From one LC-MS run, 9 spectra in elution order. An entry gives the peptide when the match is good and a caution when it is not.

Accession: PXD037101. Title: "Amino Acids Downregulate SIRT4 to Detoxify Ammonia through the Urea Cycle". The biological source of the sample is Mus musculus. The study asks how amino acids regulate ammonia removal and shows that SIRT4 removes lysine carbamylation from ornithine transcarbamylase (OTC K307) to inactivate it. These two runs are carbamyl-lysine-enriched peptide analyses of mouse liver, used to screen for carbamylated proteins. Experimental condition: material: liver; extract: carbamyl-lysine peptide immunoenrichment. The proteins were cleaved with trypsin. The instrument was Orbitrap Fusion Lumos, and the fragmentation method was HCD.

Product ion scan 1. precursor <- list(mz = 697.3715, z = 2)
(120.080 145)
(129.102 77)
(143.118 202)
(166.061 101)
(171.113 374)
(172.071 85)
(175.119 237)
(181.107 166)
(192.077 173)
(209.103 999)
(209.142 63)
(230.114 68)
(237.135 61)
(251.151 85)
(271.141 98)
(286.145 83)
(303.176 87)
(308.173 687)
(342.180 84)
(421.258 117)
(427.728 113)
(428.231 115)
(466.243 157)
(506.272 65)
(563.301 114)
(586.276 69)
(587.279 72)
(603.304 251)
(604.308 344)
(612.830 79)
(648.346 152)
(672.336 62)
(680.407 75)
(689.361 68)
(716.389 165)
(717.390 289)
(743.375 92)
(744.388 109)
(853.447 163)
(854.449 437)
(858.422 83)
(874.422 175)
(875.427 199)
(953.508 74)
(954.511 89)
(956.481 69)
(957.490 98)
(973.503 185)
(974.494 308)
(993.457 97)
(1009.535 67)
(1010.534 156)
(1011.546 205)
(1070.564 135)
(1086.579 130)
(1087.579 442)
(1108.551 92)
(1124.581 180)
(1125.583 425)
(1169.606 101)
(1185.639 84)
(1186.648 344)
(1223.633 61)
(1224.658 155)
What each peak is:
| m/z | ion |
|---|---|
| 143.118 | a2+ |
| 171.113 | b2+ |
| 175.119 | y1+ |
| 303.176 | y2+ |
| 466.243 | y3+ |
| 586.276 | y4-NH3+ |
| 603.304 | y4+ |
| 716.389 | y5+ |
| 853.447 | y6+ |
| 1009.535 | y8+ |
| 1124.581 | y9+ |
| 1223.633 | y10+ |
Candidates, best first: {"VAVN(+0.98)GVHLHYQR": 0.85}

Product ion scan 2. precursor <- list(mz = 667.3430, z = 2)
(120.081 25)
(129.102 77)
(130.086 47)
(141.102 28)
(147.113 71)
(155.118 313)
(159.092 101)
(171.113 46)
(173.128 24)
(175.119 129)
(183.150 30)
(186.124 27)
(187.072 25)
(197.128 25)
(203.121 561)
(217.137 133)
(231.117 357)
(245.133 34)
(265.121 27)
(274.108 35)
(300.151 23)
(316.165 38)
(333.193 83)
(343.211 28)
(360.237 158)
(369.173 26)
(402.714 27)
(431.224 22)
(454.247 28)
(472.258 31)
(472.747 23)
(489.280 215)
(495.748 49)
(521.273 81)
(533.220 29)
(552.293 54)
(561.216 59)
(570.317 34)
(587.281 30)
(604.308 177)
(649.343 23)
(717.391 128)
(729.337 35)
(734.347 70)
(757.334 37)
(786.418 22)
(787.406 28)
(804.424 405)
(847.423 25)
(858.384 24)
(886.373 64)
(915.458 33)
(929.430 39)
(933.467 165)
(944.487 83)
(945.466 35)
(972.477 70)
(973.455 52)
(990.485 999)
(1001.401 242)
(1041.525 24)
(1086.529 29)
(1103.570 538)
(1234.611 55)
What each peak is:
| m/z | ion |
|---|---|
| 171.113 | internal-IG |
| 175.119 | y1+ |
| 187.072 | internal-GE |
| 203.121 | a2+ |
| 217.137 | internal-MI-CO |
| 231.117 | b2+ |
| 245.133 | internal-MI |
| 343.211 | y2-NH3+ |
| 360.237 | y2+ |
| 402.714 | y6++ |
| 472.258 | y3-NH3+ |
| 489.280 | y3+ |
| 495.748 | y8++ |
| 552.293 | y9++ |
| 587.281 | y4-NH3+ |
| 604.308 | y4+ |
| 717.391 | y5+ |
| 786.418 | y6-H2O+ |
| 804.424 | y6+ |
| 915.458 | y7-H2O+ |
| 933.467 | y7+ |
| 972.477 | y8-H2O+ |
| 973.455 | y8-NH3+ |
| 990.485 | y8+ |
| 1103.570 | y9+ |
| 1234.611 | y10+ |
Candidates, best first: {"VMIGESIDEK(+57.02)R": 0.75}

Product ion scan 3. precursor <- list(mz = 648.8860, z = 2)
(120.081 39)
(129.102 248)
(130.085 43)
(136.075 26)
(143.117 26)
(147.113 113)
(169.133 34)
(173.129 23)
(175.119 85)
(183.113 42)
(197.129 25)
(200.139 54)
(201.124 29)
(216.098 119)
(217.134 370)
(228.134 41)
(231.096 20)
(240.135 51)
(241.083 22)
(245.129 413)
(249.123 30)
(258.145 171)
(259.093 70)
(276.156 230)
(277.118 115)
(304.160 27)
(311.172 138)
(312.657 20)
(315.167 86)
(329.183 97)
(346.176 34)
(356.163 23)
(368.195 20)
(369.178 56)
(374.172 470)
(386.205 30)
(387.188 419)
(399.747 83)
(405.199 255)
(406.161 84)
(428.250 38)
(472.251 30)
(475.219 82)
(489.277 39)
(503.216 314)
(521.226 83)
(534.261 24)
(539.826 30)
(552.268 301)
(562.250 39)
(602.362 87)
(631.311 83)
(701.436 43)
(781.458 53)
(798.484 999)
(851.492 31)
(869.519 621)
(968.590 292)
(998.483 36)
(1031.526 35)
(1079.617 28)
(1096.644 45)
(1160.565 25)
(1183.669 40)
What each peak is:
| m/z | ion |
|---|---|
| 173.129 | a2+ |
| 175.119 | y1+ |
| 183.113 | b2-H2O+ |
| 201.124 | b2+ |
| 304.160 | y2+ |
| 311.172 | b3-H2O+ |
| 315.167 | internal-SQV |
| 329.183 | b3+ |
| 386.205 | internal-SQVA |
| 399.747 | y6++ |
| 428.250 | b4+ |
| 472.251 | y3-NH3+ |
| 489.277 | y3+ |
| 539.826 | y9-H2O++ |
| 602.362 | y4+ |
| 701.436 | y5+ |
| 781.458 | y6-NH3+ |
| 798.484 | y6+ |
| 869.519 | y7+ |
| 968.590 | y8+ |
| 1079.617 | y9-NH3+ |
| 1096.644 | y9+ |
| 1183.669 | y10+ |
Candidates, best first: {"LSQVAPVLK(+57.02)ER": 0.75}

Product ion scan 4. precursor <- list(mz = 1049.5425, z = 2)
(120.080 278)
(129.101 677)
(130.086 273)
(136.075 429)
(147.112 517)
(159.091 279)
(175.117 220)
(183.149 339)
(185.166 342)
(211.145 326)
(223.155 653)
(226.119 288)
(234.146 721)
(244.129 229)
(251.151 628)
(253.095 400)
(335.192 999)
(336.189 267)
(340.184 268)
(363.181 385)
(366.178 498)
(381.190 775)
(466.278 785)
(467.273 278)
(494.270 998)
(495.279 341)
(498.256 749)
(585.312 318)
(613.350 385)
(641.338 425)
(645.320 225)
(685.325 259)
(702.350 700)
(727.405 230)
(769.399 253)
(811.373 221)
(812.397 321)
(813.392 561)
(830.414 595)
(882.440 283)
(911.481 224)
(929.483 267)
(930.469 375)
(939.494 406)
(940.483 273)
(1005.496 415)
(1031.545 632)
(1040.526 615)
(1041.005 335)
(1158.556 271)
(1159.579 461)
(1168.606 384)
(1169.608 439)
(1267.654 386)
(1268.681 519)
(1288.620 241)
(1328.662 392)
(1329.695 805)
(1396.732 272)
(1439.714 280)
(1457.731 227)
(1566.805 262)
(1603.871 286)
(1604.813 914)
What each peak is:
| m/z | ion |
|---|---|
| 120.080 | imm. F |
| 129.101 | y1-H2O+ |
| 130.086 | y1-NH3+ |
| 136.075 | imm. Y |
| 147.112 | y1+ |
| 223.155 | internal-HI-CO |
| 226.119 | b2-H2O+ |
| 234.146 | y2+ |
| 244.129 | b2+ |
| 251.151 | internal-HI |
| 253.095 | internal-DH |
| 335.192 | y3+ |
| 363.181 | b3-H2O+ |
| 366.178 | internal-DHI |
| 381.190 | b3+ |
| 466.278 | a4+ |
| 494.270 | b4+ |
| 498.256 | y4+ |
| 585.312 | b10++ |
| 613.350 | a5+ |
| 641.338 | b5+ |
| 645.320 | y5+ |
| 685.325 | y6-NH3+ |
| 702.350 | y6+ |
| 769.399 | b6+ |
| 812.397 | y7-H2O+ |
| 813.392 | y7-NH3+ |
| 830.414 | y7+ |
| 882.440 | b15++ |
| 929.483 | y8+ |
| 939.494 | b8+ |
| 1040.526 | p-H2O++ |
| 1041.005 | p-NH3++ |
| 1159.579 | y10+ |
| 1169.608 | b10+ |
| 1268.681 | b11+ |
| 1329.695 | y12+ |
| 1396.732 | b12+ |
| 1439.714 | y13-H2O+ |
| 1457.731 | y13+ |
| 1604.813 | y14+ |
Candidates, best first: {"KDHIFQGLTQ(+0.98)VQGFYTSK": 0.65, "KDHIFQGLTQVQGFYTSK picked at isotope +1": 0.20}
The extra dalton could be deamidation or an isotope peak.

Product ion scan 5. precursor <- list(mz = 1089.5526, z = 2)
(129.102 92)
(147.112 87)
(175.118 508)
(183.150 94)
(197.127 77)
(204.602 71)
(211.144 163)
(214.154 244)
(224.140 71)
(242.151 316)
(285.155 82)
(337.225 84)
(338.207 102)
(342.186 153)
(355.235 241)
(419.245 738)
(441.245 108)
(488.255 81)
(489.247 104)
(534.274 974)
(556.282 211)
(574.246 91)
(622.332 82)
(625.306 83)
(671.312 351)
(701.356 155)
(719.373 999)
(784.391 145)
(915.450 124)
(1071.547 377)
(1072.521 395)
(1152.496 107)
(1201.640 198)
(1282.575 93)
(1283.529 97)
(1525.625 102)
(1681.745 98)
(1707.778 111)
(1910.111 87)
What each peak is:
| m/z | ion |
|---|---|
| 175.118 | y1+ |
| 183.150 | a2+ |
| 211.144 | b2+ |
| 342.186 | b3+ |
| 441.245 | b4+ |
| 556.282 | b5+ |
| 622.332 | y10-H2O++ |
| 671.312 | b6+ |
| 701.356 | y6-H2O+ |
| 719.373 | y6+ |
| 784.391 | b7+ |
| 1071.547 | b9+ |
Candidates, best first: {"PIMVDDIMRLLC(+57.02)SISQER picked at isotope +2": 0.99}

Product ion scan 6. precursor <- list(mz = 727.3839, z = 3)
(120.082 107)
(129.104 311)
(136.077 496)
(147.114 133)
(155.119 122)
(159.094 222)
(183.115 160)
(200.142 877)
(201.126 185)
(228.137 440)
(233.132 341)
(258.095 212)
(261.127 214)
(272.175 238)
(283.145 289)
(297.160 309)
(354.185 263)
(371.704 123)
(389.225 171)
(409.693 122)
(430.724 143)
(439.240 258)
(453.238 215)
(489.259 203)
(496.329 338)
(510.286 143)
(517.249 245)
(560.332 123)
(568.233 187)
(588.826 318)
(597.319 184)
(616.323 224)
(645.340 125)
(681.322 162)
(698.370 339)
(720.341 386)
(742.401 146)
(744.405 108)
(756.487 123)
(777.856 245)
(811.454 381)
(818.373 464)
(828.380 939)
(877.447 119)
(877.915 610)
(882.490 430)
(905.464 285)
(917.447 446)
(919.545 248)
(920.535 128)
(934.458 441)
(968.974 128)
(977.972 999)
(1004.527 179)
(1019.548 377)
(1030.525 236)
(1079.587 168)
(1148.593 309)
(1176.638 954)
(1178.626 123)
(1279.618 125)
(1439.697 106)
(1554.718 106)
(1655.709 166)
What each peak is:
| m/z | ion |
|---|---|
| 120.082 | imm. F |
| 129.104 | y1-H2O+ |
| 136.077 | imm. Y |
| 147.114 | y1+ |
| 233.132 | a2+ |
| 261.127 | b2+ |
| 283.145 | internal-PGQ |
| 354.185 | internal-PGQA |
| 371.704 | b7++ |
| 389.225 | b3+ |
| 453.238 | b8++ |
| 496.329 | y4+ |
| 517.249 | internal-PGQAY |
| 568.233 | internal-PC(+57.02)YF |
| 588.826 | y9++ |
| 681.322 | internal-PC(+57.02)YFI |
| 742.401 | b7+ |
| 756.487 | y6+ |
| 777.856 | b13-NH3++ |
| 818.373 | internal-PC(+57.02)YFIH |
| 905.464 | b8+ |
| 919.545 | y7+ |
| 1004.527 | b9+ |
| 1079.587 | y8+ |
| 1176.638 | y9+ |
| 1554.718 | b13-NH3+ |
Candidates, best first: {"PYKPGQAYVPC(+57.02)YFIHVLK": 0.99}

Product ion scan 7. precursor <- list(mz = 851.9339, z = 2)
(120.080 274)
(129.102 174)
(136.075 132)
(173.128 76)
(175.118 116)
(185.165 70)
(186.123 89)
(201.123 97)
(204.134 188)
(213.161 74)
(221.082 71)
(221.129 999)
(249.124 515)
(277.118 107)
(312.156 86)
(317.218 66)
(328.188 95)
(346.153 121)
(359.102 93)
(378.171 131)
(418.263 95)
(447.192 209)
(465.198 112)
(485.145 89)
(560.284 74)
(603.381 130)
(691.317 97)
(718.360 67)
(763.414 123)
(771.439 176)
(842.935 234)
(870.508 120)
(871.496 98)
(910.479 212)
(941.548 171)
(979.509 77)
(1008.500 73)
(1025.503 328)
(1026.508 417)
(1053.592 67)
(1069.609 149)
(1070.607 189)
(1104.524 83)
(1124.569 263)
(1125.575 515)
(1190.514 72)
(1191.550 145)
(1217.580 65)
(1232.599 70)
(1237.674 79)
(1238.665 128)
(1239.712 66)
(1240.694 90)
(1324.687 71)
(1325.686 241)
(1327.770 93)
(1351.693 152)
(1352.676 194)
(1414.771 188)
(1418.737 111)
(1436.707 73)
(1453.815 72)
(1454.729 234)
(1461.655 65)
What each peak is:
| m/z | ion |
|---|---|
| 175.118 | y1+ |
| 359.102 | b3-H2O+ |
| 771.439 | y8+ |
| 870.508 | y9+ |
| 941.548 | y10+ |
| 1069.609 | y11+ |
| 1070.607 | y11+ iso1 |
| 1239.712 | y13+ |
Candidates, best first: {"Q(+0.98)C(+57.02)SSGLQAVANIAGGIR": 0.50, "QC(+57.02)SSGLQ(+0.98)AVANIAGGIR": 0.25}
The peaks do not settle the modification site.

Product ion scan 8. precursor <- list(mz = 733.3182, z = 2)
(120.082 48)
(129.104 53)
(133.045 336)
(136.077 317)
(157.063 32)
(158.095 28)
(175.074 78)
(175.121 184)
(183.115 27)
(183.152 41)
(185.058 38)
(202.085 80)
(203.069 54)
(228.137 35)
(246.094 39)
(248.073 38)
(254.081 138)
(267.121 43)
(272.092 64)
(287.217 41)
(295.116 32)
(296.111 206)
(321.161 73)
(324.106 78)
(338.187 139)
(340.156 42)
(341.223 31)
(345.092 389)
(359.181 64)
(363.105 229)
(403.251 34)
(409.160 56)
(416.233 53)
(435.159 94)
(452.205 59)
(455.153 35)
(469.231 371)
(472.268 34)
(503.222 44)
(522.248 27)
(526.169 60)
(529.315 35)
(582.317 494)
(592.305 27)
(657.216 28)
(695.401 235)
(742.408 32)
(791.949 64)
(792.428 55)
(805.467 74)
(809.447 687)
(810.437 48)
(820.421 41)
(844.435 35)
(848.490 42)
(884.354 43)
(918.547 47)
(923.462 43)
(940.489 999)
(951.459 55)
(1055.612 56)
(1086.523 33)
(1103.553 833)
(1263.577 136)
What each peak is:
| m/z | ion |
|---|---|
| 133.045 | imm. C(cam) |
| 136.077 | imm. Y |
| 158.095 | y1-NH3+ |
| 175.074 | a2+ |
| 175.121 | y1+ |
| 185.058 | b2-H2O+ |
| 203.069 | b2+ |
| 228.137 | internal-NI |
| 246.094 | internal-MN |
| 248.073 | internal-SC(+57.02) |
| 267.121 | internal-YM-CO |
| 295.116 | internal-YM |
| 296.111 | internal-C(+57.02)Y-CO |
| 321.161 | y2-NH3+ |
| 324.106 | internal-C(+57.02)Y |
| 338.187 | y2+ |
| 341.223 | internal-NII |
| 345.092 | b3-H2O+ |
| 359.181 | internal-MNI |
| 363.105 | b3+ |
| 409.160 | internal-YMN |
| 452.205 | y3-NH3+ |
| 469.231 | y3+ |
| 472.268 | internal-MNII |
| 522.248 | internal-YMNI |
| 526.169 | b4+ |
| 582.317 | y4+ |
| 657.216 | b5+ |
| 695.401 | y5+ |
| 809.447 | y6+ |
| 923.462 | y7-NH3+ |
| 940.489 | y7+ |
| 1086.523 | y8-NH3+ |
| 1103.553 | y8+ |
| 1263.577 | y9+ |
Candidates, best first: {"DSC(+57.02)YMNIIMYR": 0.99}

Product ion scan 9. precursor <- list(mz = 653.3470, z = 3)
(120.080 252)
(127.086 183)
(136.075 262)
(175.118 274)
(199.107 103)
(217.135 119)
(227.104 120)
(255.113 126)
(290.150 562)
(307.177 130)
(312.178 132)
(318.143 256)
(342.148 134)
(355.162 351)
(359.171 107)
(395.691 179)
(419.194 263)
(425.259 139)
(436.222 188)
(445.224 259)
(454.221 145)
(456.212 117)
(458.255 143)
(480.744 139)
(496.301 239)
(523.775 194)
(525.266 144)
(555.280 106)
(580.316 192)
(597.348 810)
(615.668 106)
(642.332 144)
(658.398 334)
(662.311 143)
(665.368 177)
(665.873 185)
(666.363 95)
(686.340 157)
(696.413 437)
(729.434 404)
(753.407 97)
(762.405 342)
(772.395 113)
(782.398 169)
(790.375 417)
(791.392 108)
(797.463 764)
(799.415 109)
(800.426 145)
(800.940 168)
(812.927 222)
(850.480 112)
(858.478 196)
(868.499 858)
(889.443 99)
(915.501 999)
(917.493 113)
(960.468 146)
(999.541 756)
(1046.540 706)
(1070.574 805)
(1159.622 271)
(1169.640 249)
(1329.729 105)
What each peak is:
| m/z | ion |
|---|---|
| 120.080 | imm. F |
| 175.118 | y1+ |
| 342.148 | b3-NH3+ |
| 359.171 | b3+ |
| 458.255 | y8++ |
| 523.775 | y9++ |
| 580.316 | y10++ |
| 658.398 | y5+ |
| 665.368 | y12++ |
| 665.873 | y12++ iso1 |
| 729.434 | y6+ |
| 799.415 | b8+ |
| 800.426 | y15++ |
| 858.478 | y7+ |
| 915.501 | y8+ |
| 1046.540 | y9+ |
| 1159.622 | y10+ |
| 1329.729 | y12+ |
Candidates, best first: {"NPFGNVGLLMGEAGK(+57.02)QLR": 0.70}